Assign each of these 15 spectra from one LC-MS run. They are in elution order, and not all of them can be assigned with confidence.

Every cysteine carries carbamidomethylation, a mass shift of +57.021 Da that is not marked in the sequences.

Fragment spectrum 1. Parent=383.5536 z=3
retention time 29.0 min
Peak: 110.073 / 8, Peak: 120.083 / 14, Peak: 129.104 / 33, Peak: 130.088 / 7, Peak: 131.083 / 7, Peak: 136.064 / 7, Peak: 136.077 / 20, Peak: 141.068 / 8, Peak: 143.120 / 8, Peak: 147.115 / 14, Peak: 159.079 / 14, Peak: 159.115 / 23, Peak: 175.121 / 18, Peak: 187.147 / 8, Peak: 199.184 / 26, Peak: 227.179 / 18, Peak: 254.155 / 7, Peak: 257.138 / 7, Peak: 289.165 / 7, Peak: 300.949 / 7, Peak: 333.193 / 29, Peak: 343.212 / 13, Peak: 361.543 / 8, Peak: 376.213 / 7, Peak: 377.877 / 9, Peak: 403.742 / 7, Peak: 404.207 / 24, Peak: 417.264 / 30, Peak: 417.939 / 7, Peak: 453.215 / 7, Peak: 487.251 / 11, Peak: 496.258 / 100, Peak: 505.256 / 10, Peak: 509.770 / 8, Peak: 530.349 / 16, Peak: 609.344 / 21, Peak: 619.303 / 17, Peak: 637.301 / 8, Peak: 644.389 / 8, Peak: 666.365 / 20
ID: [Carbamyl]-RGFTNINRK
Confidence: fairly high
Peak annotations: 129.104 = y1-H2O | 417.264 = y3 | 404.207 = b3 | 619.303 = b5 | 530.349 = y4 | 120.083 = imm F | 147.115 = y1 | 487.251 = b4-H2O | 505.256 = b4 | 377.877 = parent-NH3 3+ | 644.389 = y5 | 376.213 = a3 | 130.088 = y1-NH3 | 257.138 = b2

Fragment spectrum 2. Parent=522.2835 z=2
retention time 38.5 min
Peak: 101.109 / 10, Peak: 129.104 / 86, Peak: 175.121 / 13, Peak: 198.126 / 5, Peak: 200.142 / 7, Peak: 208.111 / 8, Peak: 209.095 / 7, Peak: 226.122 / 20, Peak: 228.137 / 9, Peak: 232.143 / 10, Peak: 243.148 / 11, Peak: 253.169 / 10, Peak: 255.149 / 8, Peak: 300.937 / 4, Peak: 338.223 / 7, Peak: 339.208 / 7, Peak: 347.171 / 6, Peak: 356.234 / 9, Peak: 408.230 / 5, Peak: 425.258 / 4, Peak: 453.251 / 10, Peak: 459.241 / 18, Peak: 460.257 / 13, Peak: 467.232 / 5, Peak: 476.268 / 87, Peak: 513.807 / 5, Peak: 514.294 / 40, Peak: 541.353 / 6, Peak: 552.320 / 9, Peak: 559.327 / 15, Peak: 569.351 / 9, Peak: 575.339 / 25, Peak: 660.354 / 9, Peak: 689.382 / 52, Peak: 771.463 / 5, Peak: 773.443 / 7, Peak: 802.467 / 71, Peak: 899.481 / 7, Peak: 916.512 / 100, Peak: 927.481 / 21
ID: EGANIVLN[Deamidated]GR
Confidence: fairly high
Peak annotations: 559.327 = y5 | 175.121 = y1 | 460.257 = y4 | 232.143 = y2 | 347.171 = y3 | 467.232 = b5-H2O

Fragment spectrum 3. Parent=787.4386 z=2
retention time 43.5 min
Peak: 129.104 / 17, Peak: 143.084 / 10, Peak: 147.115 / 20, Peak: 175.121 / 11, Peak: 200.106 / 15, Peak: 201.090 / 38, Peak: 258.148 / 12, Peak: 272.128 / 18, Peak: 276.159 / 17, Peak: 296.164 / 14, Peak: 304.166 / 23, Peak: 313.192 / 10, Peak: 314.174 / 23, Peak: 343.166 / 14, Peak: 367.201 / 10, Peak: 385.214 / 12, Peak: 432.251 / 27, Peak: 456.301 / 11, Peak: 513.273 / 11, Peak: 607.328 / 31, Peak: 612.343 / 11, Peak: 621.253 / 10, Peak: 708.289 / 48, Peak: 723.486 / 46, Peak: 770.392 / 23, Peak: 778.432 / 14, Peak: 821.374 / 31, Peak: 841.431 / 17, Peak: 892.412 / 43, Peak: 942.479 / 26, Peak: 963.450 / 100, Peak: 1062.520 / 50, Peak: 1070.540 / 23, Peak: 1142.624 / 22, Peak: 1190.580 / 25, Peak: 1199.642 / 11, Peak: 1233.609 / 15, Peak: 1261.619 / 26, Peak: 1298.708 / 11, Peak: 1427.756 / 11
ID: RVEESVLTIN[Deamidated]GVEK
Confidence: medium
Peak annotations: 432.251 = y4 | 1142.624 = b10 | 147.115 = y1 | 129.104 = y1-H2O | 276.159 = y2 | 778.432 = parent-H2O 2+ | 258.148 = y2-H2O | 1199.642 = b11 | 1298.708 = b12 | 1427.756 = b13

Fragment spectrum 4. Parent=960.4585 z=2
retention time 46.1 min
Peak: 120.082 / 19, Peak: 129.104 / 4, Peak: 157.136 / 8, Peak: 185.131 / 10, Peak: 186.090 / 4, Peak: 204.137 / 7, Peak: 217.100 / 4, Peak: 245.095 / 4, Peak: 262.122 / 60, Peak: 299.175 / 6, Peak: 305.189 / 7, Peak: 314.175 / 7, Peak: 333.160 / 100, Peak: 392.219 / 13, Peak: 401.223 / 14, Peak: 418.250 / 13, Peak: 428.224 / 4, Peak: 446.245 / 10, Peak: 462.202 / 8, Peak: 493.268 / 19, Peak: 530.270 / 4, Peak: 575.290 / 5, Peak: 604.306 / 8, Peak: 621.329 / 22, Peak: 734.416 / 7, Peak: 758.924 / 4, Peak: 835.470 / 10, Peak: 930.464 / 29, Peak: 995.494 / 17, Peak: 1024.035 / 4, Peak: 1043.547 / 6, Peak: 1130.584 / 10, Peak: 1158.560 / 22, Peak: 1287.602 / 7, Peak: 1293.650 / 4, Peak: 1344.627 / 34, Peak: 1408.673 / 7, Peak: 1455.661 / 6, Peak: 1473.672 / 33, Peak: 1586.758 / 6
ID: FNAIEGEYCTIQTSTGK as its M+1 isotope
Confidence: high
Peak annotations: 333.160 = b3 | 262.122 = b2 | 1344.627 = y12 | 1473.672 = y13 | 1158.560 = y10 | 621.329 = y6 | 493.268 = y5 | 120.082 = imm F | 995.494 = y9 | 392.219 = y4 | 418.250 = a4 | 835.470 = y8 | 446.245 = b4 | 185.131 = int(AI) | 157.136 = int(AI-CO) | 604.306 = y6-NH3 | 204.137 = y2 | 305.189 = y3 | 734.416 = y7 | 1287.602 = y11 | 314.175 = int(AIE) | 1586.758 = y14 | 299.175 = int(NAI) | 1455.661 = y13-H2O | 575.290 = b5 | 245.095 = b2-NH3 | 186.090 = int(NA) | 129.104 = y1-H2O

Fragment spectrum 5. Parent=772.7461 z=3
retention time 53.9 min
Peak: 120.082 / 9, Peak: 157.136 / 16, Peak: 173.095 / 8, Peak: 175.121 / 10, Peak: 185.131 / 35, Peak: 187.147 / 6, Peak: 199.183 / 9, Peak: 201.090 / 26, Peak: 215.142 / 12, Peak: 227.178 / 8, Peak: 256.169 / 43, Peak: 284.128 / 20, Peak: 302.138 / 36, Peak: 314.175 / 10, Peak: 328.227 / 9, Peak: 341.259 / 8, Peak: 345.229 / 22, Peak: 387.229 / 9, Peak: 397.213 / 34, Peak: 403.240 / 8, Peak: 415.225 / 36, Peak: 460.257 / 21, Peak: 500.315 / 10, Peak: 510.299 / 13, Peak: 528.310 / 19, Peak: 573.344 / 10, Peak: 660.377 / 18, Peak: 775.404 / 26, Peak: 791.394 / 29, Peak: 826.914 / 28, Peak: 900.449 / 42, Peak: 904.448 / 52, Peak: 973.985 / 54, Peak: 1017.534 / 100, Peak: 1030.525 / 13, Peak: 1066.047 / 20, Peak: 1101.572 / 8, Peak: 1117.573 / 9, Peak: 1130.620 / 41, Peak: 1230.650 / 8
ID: IAALFFAGATGDRDATYVSNVR as its M+1 isotope
Confidence: fairly high
Peak annotations: 973.985 = y18 2+ | 256.169 = b3 | 900.449 = y17 2+ | 185.131 = b2 | 791.394 = y15 2+ | 826.914 = y16 2+ | 1066.047 = y20 2+ | 157.136 = a2 | 1030.525 = y19 2+ | 175.121 = y1 | 120.082 = imm F | 1117.573 = b12-H2O | 403.240 = int(AALF) | 1101.572 = y21 2+

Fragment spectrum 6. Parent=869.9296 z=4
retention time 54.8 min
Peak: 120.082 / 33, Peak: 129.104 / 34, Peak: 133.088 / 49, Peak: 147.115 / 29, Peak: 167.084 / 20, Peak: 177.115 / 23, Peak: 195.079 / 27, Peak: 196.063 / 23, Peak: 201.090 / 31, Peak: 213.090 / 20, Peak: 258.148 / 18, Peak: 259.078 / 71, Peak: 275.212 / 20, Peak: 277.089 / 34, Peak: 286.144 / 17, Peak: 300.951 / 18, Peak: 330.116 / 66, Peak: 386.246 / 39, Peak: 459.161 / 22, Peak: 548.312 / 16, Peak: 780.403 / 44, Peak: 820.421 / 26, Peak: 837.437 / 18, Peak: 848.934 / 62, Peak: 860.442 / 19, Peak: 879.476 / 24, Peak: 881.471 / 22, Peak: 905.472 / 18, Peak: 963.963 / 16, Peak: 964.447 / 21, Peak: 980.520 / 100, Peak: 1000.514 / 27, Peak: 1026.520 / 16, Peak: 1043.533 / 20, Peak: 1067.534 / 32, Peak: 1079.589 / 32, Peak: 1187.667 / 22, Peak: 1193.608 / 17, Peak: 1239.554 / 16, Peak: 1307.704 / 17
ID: EM[Oxidation]AETQEALNEKEFIGSASSDLVTVTMTGDKK as its M+1 isotope
Confidence: fairly high
Peak annotations: 980.520 = y9 | 259.078 = b2-H2O | 330.116 = b3-H2O | 848.934 = y17 2+ | 780.403 = y7 | 277.089 = b2 | 129.104 = y1-H2O | 120.082 = imm F | 1079.589 = y10 | 201.090 = int(AE) | 147.115 = y1 | 1000.514 = y28 3+ | 820.421 = y16 2+ | 879.476 = y8 | 459.161 = b4-H2O | 1043.533 = y20 2+ | 213.090 = b2-CH4SO | 275.212 = y2 | 905.472 = y18 2+ | 258.148 = int(EK) | 1307.704 = y12 | 548.312 = y5

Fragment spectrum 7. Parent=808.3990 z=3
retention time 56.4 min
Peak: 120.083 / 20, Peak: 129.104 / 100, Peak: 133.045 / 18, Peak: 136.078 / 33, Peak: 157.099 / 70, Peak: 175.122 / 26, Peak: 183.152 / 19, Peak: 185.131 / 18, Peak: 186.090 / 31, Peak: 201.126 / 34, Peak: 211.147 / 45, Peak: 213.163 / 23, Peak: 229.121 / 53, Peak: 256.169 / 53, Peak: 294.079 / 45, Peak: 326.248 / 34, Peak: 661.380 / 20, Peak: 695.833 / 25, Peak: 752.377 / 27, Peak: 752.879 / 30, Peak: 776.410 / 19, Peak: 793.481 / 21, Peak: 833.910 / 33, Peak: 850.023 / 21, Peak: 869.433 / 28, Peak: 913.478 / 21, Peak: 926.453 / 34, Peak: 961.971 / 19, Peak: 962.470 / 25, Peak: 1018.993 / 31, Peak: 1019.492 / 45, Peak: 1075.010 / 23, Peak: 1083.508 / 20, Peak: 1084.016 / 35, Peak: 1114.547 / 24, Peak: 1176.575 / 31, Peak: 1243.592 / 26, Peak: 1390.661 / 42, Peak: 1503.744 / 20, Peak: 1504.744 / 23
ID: GVVENANAYLFESNHDLEMLR as its M+2 isotope
Confidence: medium
Not ruled out: GVVEN[Deamidated]ANAYLFESNHDLEMLR as its M+1 isotope, very low
Peak annotations (first sequence): 129.104 = a2 | 157.099 = b2 | 256.169 = b3 | 229.121 = int(VE) | 1019.492 = y17 2+ isotope | 1390.661 = y11 | 1084.016 = y18 2+ isotope | 926.453 = y15 2+ | 201.126 = int(VE-CO) | 833.910 = y13 2+ | 136.078 = imm Y | 186.090 = int(NA) | 1018.993 = y17 2+ | 752.879 = y12 2+ isotope | 869.433 = y14 2+ | 752.377 = y12 2+ | 175.122 = y1 | 1243.592 = y10 | 962.470 = y16 2+ isotope | 695.833 = y11 2+ | 1114.547 = y9 | 1504.744 = y12 isotope | 1075.010 = y18-NH3 2+ | 913.478 = y7 | 661.380 = y5 | 1503.744 = y12 | 120.083 = imm F | 1083.508 = y18 2+ | 961.971 = y16 2+ | 776.410 = y6

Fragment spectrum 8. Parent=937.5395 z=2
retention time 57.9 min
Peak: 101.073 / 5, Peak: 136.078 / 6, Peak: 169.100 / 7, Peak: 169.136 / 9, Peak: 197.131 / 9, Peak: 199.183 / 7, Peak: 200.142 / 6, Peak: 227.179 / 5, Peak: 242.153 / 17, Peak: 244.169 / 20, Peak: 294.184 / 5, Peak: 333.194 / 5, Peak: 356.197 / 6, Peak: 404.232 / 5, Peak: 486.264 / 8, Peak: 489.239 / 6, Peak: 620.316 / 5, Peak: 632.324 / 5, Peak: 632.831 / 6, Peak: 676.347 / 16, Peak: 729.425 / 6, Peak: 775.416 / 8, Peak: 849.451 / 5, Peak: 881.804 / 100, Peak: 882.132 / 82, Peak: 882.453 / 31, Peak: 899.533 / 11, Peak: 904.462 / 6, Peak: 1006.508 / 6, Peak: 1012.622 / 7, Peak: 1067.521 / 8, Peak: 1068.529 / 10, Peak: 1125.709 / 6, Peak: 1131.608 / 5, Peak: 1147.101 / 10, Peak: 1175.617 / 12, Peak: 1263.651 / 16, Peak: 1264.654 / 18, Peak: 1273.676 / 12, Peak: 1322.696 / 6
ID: LQTNYQLIAVTGIVDPK as its M+1 isotope
Confidence: fairly high
Peak annotations: 244.169 = y2 | 242.153 = b2 | 899.533 = y9 | 1012.622 = y10 | 136.078 = imm Y | 729.425 = y7 | 1125.709 = y11 | 101.073 = imm Q | 620.316 = b5

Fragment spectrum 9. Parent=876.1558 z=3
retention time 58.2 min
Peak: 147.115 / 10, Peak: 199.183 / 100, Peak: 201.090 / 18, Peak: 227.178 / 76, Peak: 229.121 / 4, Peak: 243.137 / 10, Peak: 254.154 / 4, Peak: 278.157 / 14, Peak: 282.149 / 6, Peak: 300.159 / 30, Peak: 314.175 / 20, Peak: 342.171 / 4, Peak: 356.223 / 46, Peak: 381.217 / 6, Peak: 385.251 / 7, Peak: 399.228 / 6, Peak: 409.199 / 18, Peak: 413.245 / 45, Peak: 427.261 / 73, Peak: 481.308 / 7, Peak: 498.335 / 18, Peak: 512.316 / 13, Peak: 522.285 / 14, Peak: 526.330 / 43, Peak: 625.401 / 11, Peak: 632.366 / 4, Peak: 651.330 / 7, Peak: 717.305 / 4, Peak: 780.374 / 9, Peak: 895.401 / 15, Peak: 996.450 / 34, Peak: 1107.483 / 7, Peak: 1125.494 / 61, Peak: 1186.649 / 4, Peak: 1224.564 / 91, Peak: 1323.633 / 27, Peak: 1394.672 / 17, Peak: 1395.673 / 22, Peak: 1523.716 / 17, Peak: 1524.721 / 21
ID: unidentified

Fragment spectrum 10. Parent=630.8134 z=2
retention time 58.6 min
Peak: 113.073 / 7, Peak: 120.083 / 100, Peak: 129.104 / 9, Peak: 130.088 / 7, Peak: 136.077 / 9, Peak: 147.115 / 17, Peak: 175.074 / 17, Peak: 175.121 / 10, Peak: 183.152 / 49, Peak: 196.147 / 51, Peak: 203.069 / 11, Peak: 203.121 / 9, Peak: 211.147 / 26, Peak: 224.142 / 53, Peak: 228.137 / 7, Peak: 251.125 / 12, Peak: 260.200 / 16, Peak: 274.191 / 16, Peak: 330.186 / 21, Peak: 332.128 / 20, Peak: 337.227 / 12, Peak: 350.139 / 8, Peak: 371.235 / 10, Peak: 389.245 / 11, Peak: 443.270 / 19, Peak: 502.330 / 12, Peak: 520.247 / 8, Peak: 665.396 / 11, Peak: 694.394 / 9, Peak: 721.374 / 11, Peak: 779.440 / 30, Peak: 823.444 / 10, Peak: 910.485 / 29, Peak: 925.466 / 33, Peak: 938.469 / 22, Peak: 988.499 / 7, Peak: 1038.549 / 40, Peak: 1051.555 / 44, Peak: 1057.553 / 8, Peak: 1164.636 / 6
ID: DSFMNYLEIK as its M+1 isotope
Confidence: high
Peak annotations: 120.083 = imm F | 779.440 = y6 | 910.485 = y7 | 332.128 = b3-H2O | 147.115 = y1 | 175.074 = a2 | 260.200 = y2 | 502.330 = y4 | 389.245 = y3 | 203.069 = b2 | 665.396 = y5 | 371.235 = y3-H2O | 129.104 = y1-H2O | 136.077 = imm Y | 350.139 = b3 | 520.247 = int(NYLE) | 1057.553 = y8 | 130.088 = y1-NH3

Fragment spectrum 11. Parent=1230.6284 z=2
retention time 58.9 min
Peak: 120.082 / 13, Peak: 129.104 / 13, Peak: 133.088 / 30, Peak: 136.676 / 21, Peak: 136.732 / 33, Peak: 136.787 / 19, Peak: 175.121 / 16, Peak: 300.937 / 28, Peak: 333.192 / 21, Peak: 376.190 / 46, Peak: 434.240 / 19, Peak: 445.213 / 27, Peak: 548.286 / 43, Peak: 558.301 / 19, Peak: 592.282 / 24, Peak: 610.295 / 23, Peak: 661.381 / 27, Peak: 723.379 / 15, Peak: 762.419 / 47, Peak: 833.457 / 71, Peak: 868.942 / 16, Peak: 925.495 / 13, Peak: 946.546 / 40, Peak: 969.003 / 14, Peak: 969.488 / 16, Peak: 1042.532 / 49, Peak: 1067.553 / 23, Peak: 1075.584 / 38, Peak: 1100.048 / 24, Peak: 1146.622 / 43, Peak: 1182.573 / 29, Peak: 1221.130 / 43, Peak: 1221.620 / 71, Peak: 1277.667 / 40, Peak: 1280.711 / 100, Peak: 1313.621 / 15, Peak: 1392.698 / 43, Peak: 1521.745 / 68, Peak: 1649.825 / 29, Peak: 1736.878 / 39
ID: IFDFSLSKEDMAEIATLNTGTR as its M+1 isotope
Confidence: high
Peak annotations: 833.457 = y8 | 1221.620 = parent-NH3 2+ | 1521.745 = y14 | 1042.532 = y19 2+ | 762.419 = y7 | 376.190 = b3 | 1392.698 = y13 | 548.286 = y5 | 1146.622 = y11 | 1221.130 = parent-H2O 2+ | 946.546 = y9 | 1277.667 = y12 | 1736.878 = y16 | 1075.584 = y10 | 1182.573 = b10 | 1649.825 = y15 | 445.213 = int(MAEI) | 592.282 = b5-H2O | 1100.048 = y20 2+ | 610.295 = b5 | 1067.553 = b9 | 333.192 = y3 | 434.240 = y4 | 175.121 = y1 | 868.942 = y16 2+ | 723.379 = b6 | 1313.621 = b11 | 969.003 = y18 2+ | 120.082 = imm F

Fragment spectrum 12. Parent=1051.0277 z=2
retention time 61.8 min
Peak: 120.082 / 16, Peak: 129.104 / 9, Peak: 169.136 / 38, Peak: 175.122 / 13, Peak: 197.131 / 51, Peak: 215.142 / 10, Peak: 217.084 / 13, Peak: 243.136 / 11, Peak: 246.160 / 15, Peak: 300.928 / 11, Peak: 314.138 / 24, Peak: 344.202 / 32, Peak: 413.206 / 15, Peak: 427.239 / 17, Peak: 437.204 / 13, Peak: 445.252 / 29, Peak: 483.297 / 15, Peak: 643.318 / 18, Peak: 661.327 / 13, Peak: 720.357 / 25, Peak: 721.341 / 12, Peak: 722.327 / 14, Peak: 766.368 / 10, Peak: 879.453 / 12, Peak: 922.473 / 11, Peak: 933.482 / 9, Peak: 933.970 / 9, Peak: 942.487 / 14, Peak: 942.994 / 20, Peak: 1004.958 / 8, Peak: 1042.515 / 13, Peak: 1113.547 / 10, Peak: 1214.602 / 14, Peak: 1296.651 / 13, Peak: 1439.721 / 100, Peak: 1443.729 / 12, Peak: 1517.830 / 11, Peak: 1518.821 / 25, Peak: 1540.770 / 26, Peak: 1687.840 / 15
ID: SEPVFTPQTAYLTIDMMR as its M+1 isotope
Confidence: high
Peak annotations: 1439.721 = y12 | 197.131 = int(PV) | 169.136 = int(PV-CO) | 344.202 = int(PVF) | 445.252 = int(PVFT) | 1540.770 = y13 | 720.357 = y12 2+ | 314.138 = b3 | 942.994 = y16 2+ isotope | 643.318 = b6-H2O | 120.082 = imm F | 413.206 = b4 | 1687.840 = y14 | 1214.602 = y10 | 942.487 = y16 2+ | 1042.515 = y8 | 661.327 = b6 | 175.122 = y1 | 217.084 = b2 | 437.204 = y3 | 879.453 = y7 | 215.142 = int(LT) | 1113.547 = y9 | 766.368 = y6 | 933.970 = y16-NH3 2+ | 933.482 = y16-H2O 2+

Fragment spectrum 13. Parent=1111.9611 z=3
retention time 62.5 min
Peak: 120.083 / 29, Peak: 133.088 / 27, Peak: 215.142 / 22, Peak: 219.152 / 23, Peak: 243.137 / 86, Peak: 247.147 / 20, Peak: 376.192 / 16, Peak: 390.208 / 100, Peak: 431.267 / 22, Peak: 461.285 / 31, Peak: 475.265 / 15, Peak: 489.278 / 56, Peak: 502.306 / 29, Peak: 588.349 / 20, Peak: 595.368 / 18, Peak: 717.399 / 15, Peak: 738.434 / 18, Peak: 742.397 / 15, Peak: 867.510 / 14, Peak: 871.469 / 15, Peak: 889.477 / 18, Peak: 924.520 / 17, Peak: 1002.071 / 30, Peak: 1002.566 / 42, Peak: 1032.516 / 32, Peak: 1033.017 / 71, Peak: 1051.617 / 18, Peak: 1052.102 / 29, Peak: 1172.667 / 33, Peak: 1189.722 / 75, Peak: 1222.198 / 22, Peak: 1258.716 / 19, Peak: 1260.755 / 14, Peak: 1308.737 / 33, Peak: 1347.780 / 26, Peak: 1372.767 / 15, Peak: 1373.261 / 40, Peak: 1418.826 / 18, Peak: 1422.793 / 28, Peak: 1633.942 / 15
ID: LEFVVETAVNQVGVNVNTASAPLLQHVAGLNK as its M+2 isotope
Confidence: medium
Not ruled out: LEFVVETAVNQVGVN[Deamidated]VNTASAPLLQHVAGLNK as its M+1 isotope, very low
Peak annotations (first sequence): 390.208 = b3 | 243.137 = b2 | 1189.722 = y11 | 489.278 = b4 | 1002.566 = y20 2+ isotope | 1373.261 = y27 2+ isotope | 1172.667 = y23 2+ | 461.285 = a4 | 1002.071 = y20 2+ | 120.083 = imm F | 502.306 = y5 | 1347.780 = y13 | 219.152 = int(FV-CO) | 215.142 = a2 | 1222.198 = y24 2+ | 431.267 = y4 | 588.349 = b5 | 247.147 = int(FV) | 889.477 = b8 | 1418.826 = y14 | 738.434 = y7 | 595.368 = y11 2+ | 1051.617 = y21 2+ | 376.192 = int(EFV) | 871.469 = b8-H2O | 717.399 = b6 | 1372.767 = y27 2+ | 1633.942 = y16 | 475.265 = int(EFVV) | 1260.755 = y12

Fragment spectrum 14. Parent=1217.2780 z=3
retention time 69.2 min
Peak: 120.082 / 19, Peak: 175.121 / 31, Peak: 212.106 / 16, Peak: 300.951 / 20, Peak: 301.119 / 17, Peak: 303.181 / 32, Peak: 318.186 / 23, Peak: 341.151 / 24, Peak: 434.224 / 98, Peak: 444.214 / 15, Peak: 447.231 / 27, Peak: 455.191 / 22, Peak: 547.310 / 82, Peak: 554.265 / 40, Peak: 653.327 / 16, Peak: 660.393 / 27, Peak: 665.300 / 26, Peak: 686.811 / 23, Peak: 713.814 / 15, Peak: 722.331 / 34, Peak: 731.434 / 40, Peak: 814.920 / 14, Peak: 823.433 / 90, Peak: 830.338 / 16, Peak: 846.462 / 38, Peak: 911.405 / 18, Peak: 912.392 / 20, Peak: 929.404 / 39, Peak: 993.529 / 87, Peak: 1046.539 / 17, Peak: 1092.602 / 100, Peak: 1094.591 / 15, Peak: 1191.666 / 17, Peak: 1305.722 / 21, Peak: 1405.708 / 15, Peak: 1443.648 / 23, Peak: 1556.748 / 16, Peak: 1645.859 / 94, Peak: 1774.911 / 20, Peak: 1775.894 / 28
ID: QDGTQNGEVTLNDAIFGIEPNENVVFDAIIMQR as its M+2 isotope
Confidence: high
Peak annotations: 1092.602 = y9 | 434.224 = y3 | 1645.859 = y14 | 823.433 = y14 2+ | 993.529 = y8 | 547.310 = y4 | 554.265 = int(PNENV) | 731.434 = y6 | 929.404 = b9 | 846.462 = y7 | 303.181 = y2 | 175.121 = y1 | 447.231 = int(DAIF) | 660.393 = y5 | 341.151 = int(EPN) | 1443.648 = b14 | 318.186 = int(IFG) | 1305.722 = y11 | 1774.911 = y15 | 120.082 = imm F | 911.405 = b9-H2O | 1191.666 = y10 | 301.119 = b3 | 1046.539 = y18 2+ | 830.338 = b8 | 1556.748 = b15 | 212.106 = int(PN) | 444.214 = int(TLND) | 814.920 = y14-NH3 2+

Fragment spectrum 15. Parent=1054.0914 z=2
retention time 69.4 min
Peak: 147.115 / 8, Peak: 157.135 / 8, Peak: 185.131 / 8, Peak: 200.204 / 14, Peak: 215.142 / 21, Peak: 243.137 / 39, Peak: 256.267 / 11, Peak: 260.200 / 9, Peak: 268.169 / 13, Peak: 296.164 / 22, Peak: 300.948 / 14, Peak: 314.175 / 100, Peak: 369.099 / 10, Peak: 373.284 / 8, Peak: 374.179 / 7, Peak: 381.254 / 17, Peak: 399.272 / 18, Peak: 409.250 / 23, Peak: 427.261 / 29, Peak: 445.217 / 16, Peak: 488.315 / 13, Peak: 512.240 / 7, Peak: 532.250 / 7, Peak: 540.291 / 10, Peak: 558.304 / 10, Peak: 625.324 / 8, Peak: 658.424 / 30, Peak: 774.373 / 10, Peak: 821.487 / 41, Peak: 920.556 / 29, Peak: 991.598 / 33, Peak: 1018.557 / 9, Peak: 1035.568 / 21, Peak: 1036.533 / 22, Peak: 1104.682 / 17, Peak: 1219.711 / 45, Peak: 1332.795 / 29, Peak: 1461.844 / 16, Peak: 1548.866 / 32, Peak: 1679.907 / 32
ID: ELAIMSEIDLAVYGLDLLK as its M+1 isotope
Confidence: high
Peak annotations: 314.175 = b3 | 1219.711 = y11 | 821.487 = y7 | 243.137 = b2 | 991.598 = y9 | 1679.907 = y15 | 1548.866 = y14 | 658.424 = y6 | 427.261 = b4 | 1332.795 = y12 | 920.556 = y8 | 409.250 = b4-H2O | 296.164 = b3-H2O | 215.142 = a2 | 1104.682 = y10 | 1461.844 = y13 | 488.315 = y4 | 540.291 = b5-H2O | 774.373 = b7 | 558.304 = b5 | 260.200 = y2 | 147.115 = y1 | 373.284 = y3 | 157.135 = int(LA-CO) | 185.131 = int(LA)

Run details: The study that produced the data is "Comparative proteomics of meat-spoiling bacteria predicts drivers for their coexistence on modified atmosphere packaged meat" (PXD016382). Recorded for this sample: material: bacterial cells; medium: meat simulation medium; time: exponential growth phase. The sample was digested using trypsin. Instrument: Q Exactive HF-X, HCD.